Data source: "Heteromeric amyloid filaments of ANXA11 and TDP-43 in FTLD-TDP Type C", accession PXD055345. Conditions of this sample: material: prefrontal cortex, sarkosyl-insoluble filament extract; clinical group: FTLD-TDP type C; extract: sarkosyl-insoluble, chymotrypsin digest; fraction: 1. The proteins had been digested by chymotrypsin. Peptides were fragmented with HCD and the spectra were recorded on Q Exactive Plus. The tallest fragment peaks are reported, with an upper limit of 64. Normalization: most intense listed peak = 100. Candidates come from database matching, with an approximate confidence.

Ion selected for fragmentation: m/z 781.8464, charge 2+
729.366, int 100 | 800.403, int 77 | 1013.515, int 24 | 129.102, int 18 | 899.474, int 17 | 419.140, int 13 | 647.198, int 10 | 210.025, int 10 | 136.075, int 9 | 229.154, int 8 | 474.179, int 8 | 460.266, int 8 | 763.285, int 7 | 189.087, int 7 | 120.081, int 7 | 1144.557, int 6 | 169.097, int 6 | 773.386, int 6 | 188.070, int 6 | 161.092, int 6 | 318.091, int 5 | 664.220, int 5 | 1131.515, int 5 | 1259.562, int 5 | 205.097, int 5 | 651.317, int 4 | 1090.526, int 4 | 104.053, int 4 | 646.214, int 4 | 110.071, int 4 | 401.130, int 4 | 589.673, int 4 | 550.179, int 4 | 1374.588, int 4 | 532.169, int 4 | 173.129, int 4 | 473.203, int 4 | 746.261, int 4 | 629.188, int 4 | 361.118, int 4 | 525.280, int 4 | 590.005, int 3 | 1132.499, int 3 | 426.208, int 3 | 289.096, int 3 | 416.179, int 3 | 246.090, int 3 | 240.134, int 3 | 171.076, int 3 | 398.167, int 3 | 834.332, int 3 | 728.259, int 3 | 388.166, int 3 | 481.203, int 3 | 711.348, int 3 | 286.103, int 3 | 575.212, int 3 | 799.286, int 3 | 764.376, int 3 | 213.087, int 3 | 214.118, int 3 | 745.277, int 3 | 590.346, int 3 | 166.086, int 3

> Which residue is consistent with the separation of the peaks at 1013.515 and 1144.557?
The two peaks differ by 131.042; this matches methionine (M), residue mass 131.040.

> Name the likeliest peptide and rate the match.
{"TSDDMNVAPGDRVW": 0.99}

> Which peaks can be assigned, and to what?
y1+	205.097
y3+	460.266
y6+	729.366
y7+	800.403
y8+	899.474
y9+	1013.515
y10+	1144.557
b2+	189.087
b4+	419.140
b5+	550.179
b6+	664.220
b7+	763.285
b8+	834.332
y6-H2O+	711.348
b2-H2O+	171.076
b3-H2O+	286.103
b4-H2O+	401.130
b5-H2O+	532.169
b6-H2O+	646.214
b6-NH3+	647.198
b7-H2O+	745.277
b7-NH3+	746.261
a2+	161.092
AP internal	169.097
NV internal	214.118
MN internal	246.090
SDD internal	318.091
DMN internal	361.118
PGDR internal	426.208
PGDRV internal	525.280
imm. M	104.053

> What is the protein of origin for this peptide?
Brefeldin A-inhibited guanine nucleotide-exchange protein 2 (ARFGEF2, Q9Y6D5), residues 1312 to 1325.